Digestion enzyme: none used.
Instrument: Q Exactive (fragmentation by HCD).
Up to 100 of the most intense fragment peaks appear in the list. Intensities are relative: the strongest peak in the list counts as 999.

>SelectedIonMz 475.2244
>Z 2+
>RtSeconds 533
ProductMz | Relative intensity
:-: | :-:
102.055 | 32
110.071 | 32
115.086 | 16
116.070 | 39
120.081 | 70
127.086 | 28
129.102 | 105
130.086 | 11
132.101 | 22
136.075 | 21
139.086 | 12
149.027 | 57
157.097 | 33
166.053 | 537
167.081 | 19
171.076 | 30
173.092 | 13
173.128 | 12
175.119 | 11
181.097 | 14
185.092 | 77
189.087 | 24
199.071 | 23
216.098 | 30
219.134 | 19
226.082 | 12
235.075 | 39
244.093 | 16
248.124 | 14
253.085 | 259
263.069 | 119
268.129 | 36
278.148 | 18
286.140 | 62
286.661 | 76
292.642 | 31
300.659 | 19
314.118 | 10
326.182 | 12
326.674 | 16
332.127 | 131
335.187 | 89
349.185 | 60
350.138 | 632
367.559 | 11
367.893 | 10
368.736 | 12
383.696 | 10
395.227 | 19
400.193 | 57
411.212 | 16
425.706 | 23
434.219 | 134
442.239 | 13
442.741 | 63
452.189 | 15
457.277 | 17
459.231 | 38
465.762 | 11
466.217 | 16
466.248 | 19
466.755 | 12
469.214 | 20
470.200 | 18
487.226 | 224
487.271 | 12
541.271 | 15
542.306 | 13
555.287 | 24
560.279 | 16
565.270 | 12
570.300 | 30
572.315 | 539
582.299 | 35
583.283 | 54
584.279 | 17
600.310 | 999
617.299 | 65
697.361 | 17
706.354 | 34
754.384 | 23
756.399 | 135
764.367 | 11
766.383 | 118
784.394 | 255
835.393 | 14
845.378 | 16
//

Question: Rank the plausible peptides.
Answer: NERSIPSM[Oxidation]
Reliability: very strong

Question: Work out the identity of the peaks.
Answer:
102.055  immonium E
157.097  int PS-CO
166.053  y1
167.081  int PS-H2O
185.092  int PS
189.087  y2-CH4SO
216.098  a2
226.082  b2-H2O
235.075  y2-H2O
244.093  b2
253.085  y2
286.140  y3-CH4SO
300.659  b5++
332.127  y3-H2O
349.185  b6++
350.138  y3
383.696  b7-H2O++
400.193  b3
459.231  a4
466.217  p-H2O++
469.214  b4-H2O
470.200  b4-NH3
487.226  b4
572.315  a5
582.299  b5-H2O
583.283  b5-NH3
600.310  b5
697.361  b6
706.354  y6
756.399  a7
766.383  b7-H2O
784.394  b7
835.393  y7

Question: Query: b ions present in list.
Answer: b2, b3, b4, b5, b6 and b7.